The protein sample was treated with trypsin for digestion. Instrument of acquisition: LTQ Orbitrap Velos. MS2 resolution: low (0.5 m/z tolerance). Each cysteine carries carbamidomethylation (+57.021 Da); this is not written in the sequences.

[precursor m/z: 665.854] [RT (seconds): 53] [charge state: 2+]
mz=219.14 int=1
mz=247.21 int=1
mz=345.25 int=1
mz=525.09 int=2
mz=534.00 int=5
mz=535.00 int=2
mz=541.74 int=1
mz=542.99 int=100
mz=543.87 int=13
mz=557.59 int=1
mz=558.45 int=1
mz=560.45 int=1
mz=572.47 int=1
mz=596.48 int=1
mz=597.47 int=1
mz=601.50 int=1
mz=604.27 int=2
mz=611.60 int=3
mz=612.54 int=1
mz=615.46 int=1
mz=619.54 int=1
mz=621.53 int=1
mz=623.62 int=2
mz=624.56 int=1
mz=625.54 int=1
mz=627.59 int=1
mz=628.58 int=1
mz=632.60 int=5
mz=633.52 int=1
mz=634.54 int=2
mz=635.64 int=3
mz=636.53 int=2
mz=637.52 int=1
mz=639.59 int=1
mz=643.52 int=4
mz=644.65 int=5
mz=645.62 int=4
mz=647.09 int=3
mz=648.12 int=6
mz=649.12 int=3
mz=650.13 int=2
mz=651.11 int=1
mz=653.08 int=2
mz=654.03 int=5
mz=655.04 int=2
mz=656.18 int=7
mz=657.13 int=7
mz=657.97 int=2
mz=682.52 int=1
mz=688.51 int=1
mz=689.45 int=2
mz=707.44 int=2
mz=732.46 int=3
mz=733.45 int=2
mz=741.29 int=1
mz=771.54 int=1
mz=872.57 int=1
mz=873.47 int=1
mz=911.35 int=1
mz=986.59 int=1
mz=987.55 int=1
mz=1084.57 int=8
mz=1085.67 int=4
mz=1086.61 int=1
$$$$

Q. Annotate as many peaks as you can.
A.
542.99: y10^2
643.52: y6
1084.57: y10
1085.67: y10 M+1

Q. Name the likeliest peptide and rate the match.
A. FVPDTQANLGIR (confidence 99%)

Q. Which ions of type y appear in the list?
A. y6 and y10.

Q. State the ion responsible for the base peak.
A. The signal at m/z 542.99 is annotated y10^2: the last 10 residues (PDTQANLGIR), charge 2+.